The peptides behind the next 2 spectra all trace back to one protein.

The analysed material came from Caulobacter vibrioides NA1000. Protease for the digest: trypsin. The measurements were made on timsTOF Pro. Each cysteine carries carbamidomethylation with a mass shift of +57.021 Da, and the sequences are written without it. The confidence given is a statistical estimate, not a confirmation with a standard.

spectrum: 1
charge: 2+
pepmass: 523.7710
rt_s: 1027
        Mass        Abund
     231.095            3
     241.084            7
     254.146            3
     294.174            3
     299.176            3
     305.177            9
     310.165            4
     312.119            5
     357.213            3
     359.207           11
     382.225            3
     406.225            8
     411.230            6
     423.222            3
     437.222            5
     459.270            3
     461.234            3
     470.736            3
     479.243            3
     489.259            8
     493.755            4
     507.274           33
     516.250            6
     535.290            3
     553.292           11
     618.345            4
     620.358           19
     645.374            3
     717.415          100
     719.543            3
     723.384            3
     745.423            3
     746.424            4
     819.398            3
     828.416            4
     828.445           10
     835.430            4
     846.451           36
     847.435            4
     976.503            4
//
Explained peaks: 305.177 is y3 +SAK, 406.225 is y4 +T, 507.274 is y5 +T, 254.146 is y5^2, 620.358 is y6 +I, 717.415 is y7 +P, 359.207 is y7^2, 846.451 is y8 +E, 489.259 is y5-18, 828.445 is y8-18, 479.243 is y9-18^2, 312.119 is b3-18
Possible sequences:
#1 AEEPITTSAK (99%)

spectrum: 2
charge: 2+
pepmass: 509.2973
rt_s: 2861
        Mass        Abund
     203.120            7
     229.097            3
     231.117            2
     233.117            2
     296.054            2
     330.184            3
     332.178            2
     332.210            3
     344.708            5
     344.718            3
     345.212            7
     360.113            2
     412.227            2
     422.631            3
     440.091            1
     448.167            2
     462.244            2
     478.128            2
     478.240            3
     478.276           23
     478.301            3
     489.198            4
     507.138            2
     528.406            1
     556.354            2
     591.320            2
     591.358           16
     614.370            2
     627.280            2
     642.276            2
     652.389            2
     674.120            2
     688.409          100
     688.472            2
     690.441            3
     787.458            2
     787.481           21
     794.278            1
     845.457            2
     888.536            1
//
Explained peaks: 478.276 is y4, 591.358 is y5 +L, 688.409 is y6 +P, 344.708 is y6^2, 787.481 is y7 +V, 231.117 is b2 +MV, 330.184 is b3 +V, 203.120 is a2
Possible sequences:
#1 MVVPLFVGR (98%)

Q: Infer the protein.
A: Lon protease (lon, B8GX12).

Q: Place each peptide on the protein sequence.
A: MVVPLFVGR (21-29), AEEPITTSAK (778-787).

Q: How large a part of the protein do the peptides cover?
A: 19 of 799 residues, which is 2%.